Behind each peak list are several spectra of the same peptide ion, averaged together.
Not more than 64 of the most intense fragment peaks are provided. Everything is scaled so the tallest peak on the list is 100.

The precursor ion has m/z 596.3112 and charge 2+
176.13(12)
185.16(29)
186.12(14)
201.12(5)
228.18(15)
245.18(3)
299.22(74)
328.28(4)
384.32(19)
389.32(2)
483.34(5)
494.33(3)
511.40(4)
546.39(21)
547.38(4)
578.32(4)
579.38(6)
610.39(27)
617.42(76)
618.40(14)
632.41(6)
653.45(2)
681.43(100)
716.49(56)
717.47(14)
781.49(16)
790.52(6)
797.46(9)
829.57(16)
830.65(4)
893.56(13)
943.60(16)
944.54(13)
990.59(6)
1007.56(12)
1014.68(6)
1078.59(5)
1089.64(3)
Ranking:
#1 IANLVASNM[+15.9949]SR (confidence 99%)
Mods: oxidation on M9
Formula: C48H86N16O17S
Monoisotopic mass: 1190.6078 Da
Share of listed intensity explained: 47%
Cleavages seen: 5 of 10
Residues the ladder does not order: L4-V5, S7-R11
Fragment ions: b2 185.16; y2-NH3 245.18; b3 299.22; a4 384.32; a5 483.34; b5-NH3 494.33; b5 511.40; y5 610.39; y6 681.43; y8 893.56; y9-NH3 990.59; y9 1007.56; y10 1078.59

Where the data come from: Species: Zea mays. Fragmented using HCD. Fragments were measured at unit resolution, so match them within 0.5 m/z.